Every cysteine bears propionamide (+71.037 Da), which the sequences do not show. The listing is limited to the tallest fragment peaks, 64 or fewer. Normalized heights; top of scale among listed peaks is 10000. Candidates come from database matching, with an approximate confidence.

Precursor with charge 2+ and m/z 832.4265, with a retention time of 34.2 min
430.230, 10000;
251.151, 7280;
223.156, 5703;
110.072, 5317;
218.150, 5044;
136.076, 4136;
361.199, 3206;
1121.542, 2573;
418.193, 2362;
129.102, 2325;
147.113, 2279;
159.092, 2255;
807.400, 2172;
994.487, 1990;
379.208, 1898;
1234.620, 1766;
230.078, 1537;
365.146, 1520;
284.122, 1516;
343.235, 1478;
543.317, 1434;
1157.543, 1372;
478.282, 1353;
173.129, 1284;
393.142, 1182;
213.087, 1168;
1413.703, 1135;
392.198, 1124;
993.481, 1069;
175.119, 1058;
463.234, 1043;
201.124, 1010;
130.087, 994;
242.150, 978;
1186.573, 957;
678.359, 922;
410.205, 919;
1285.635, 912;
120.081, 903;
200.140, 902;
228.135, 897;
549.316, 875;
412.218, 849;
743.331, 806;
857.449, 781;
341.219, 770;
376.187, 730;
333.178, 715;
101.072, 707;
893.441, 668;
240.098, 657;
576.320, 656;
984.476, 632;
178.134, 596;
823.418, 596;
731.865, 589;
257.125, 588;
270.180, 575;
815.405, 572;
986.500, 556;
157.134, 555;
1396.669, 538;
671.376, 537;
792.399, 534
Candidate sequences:
1. HLQVAEEWQIPDAK, probability 99%
Mods: none
Precursor mass error: +1.1 ppm
Share of listed intensity explained: 71%
Backbone bonds with an ion: 12 of 13
Neutral mass: 1662.838 Da
Residues whose order the peaks leave open: H1-L2
Ion assignments: Q immonium = 101.072; H immonium = 110.072; y1-H2O = 129.102; y1-NH3 = 130.087; y1 = 147.113; W immonium = 159.092; y2-H2O = 200.140; y2-NH3 = 201.124; internal PD = 213.087; y2 = 218.150; a2 = 223.156; internal QV = 228.135; internal LQ = 242.150; b2 = 251.151; internal PDA = 284.122; y3 = 333.178; internal LQV = 341.219; b3-H2O = 361.199; b3 = 379.208; y4-H2O = 412.218; y4 = 430.230; b4 = 478.282; y5 = 543.317; b5 = 549.316; y6 = 671.376; b6 = 678.359; b7 = 807.400; p-H2O++ = 823.418; y7 = 857.449; y8 = 986.500; b8 = 993.481; b9 = 1121.542; y10 = 1186.573; b10 = 1234.620; y11 = 1285.635; y12-NH3 = 1396.669; y12 = 1413.703

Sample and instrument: Enzyme used for proteolysis: trypsin. The mass spectrometer used for acquisition was Q Exactive.